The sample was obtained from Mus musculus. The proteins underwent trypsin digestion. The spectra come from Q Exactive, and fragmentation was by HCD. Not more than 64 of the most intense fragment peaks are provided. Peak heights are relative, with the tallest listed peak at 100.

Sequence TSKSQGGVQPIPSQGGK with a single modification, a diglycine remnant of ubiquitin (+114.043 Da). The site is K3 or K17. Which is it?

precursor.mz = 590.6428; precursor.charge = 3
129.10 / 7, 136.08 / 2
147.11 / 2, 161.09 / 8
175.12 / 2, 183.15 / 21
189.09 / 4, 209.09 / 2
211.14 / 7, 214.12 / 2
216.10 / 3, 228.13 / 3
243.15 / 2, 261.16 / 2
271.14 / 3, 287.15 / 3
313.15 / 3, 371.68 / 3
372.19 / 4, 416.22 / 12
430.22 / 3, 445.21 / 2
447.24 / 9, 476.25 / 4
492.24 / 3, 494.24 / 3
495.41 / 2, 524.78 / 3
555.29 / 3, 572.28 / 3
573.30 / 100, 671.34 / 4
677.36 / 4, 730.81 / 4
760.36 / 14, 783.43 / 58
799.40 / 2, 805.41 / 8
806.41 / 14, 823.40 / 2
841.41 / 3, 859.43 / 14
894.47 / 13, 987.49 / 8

On the basis of y6 at 573.30, y8 at 783.43 and b8 at 859.43, the site that fits is K3, not K17. The modification is on K3: TSK[+114.0429]SQGGVQPIPSQGGK.

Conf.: firm, 99%
Fragment matches: 573.30 -> y6 | 783.43 -> y8 | 183.15 -> int. PI-CO | 859.43 -> b8 | 760.36 -> b7 | 894.47 -> y9-NH3 | 447.24 -> y9-H2O^2 | 161.09 -> a2 | 987.49 -> b9 | 211.14 -> int. PI | 129.10 -> y1-H2O | 189.09 -> b2 | 372.19 -> y4-NH3 | 476.25 -> y5 | 494.24 -> b9^2 | 555.29 -> y6-H2O | 841.41 -> b8-H2O | 371.68 -> b7-H2O^2 | 430.22 -> b8^2 | 216.10 -> int. SQ | 228.13 -> int. VQ | 313.15 -> int. PSQ | 287.15 -> y6^2 | 243.15 -> y3-H2O | 261.16 -> y3 | 147.11 -> y1 | 214.12 -> int. GGV